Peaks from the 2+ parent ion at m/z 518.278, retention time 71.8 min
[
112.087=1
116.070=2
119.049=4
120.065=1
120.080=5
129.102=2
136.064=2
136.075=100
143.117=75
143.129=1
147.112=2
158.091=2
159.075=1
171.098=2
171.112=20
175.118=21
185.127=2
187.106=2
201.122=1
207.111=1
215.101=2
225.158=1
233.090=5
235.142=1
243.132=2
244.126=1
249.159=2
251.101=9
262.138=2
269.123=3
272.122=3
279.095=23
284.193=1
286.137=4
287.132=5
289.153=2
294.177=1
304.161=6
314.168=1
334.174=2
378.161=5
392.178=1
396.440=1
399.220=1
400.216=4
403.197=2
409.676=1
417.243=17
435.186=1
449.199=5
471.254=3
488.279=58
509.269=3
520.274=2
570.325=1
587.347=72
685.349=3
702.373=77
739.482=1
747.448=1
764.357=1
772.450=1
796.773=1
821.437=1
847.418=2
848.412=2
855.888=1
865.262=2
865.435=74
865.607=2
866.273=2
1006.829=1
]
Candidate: GLYDVALER
How sure: very high
Close rivals: none in contention
Mods: none
Share of listed intensity explained: 90%
Cleavages seen: 7 of 8
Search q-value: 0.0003
From protein: Phosphoribosyl-ATP pyrophosphatase (hisE, A0ABX6J8F4)
Species: Blautia producta
Explained peaks: [(112.09, "imm. R-NH3"), (136.08, "imm. Y"), (143.12, "a2"), (158.09, "y1-NH3"), (171.11, "b2"), (175.12, "y1"), (185.13, "internal AL"), (187.11, "internal DV-CO"), (215.10, "internal DV"), (243.13, "internal LE"), (251.10, "internal YD-CO"), (279.10, "internal YD"), (284.19, "internal VAL"), (286.14, "internal DVA"), (287.13, "y2-NH3"), (294.18, "y5^2+"), (304.16, "y2"), (314.17, "internal ALE"), (334.17, "b3"), (378.16, "internal YDV"), (392.18, "internal LYD"), (399.22, "internal DVAL"), (400.22, "y3-NH3"), (417.24, "y3"), (449.20, "b4"), (471.25, "y4-NH3"), (488.28, "y4"), (509.27, "p-H2O^2+"), (570.33, "y5-NH3"), (587.35, "y5"), (685.35, "y6-NH3"), (702.37, "y6"), (847.42, "y7-H2O"), (848.41, "y7-NH3"), (865.44, "y7")]

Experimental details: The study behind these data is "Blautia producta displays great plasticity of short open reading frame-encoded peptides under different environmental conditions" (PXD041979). Organism: Blautia producta ATCC 27340 = DSM 2950. Sample details: strain: DSM 2950; genome: CP039126; material: cells; time: exponential phase; medium: YCFA; extract: low-molecular-weight fraction, basic depletion (ACN/TEAB). Digest: trypsin. Peptides were fragmented with HCD.